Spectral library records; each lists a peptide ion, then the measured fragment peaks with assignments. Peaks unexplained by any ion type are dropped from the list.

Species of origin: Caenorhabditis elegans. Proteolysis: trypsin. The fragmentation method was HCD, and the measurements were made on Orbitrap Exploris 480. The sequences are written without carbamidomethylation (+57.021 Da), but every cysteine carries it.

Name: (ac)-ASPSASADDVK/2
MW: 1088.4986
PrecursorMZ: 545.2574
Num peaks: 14
129.102 41 y1-18
130.086 28 y1-17
147.112 67 y1
157.097 33 internal-SP-28
185.091 32 internal-SP
201.086 17 b2
246.180 46 y2
256.130 14 internal-PSA
445.215 100 y9^2+
536.248 16 parent-18^2+
634.301 49 y6
705.339 55 y7
792.364 91 y8
889.428 36 y9
Conf.: very high, 99%

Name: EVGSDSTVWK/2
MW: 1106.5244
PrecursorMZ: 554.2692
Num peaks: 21
129.101 23 y1-18
130.085 15 y1-17
145.060 10 internal-GS
147.112 27 y1
159.091 29 imm. W
201.122 100 a2
203.064 6 internal-SD
211.107 32 b2-18
229.118 15 b2
268.128 4 b3-18
316.164 7 y2-17
333.191 55 y2
402.699 5 y7-18^2+
431.206 12 y8-18^2+
470.185 8 b5-18
533.300 7 y4
620.337 33 y5
718.337 5 y6-17
735.361 34 y6
822.393 13 y7
879.416 86 y8
Conf.: very high, 99%

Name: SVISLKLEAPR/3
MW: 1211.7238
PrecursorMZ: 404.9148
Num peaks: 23
129.114 3 imm. R
159.112 100 a2
173.127 12 internal-IS-28
175.118 14 y1
187.107 17 b2
201.123 10 internal-IS
242.186 7 internal-LK
255.142 3 y2-17
272.172 2 y2
329.218 2 internal-SLK
343.210 9 y3
348.704 4 y6-17^2+
357.218 15 y6^2+
413.759 7 y7^2+
442.302 2 internal-ISLK
457.275 35 y8^2+
472.248 17 y4
504.817 3 y9-18^2+
513.816 42 y9^2+
585.333 37 y5
713.429 16 y6
826.513 5 y7
913.545 6 y8
Conf.: very high, 99%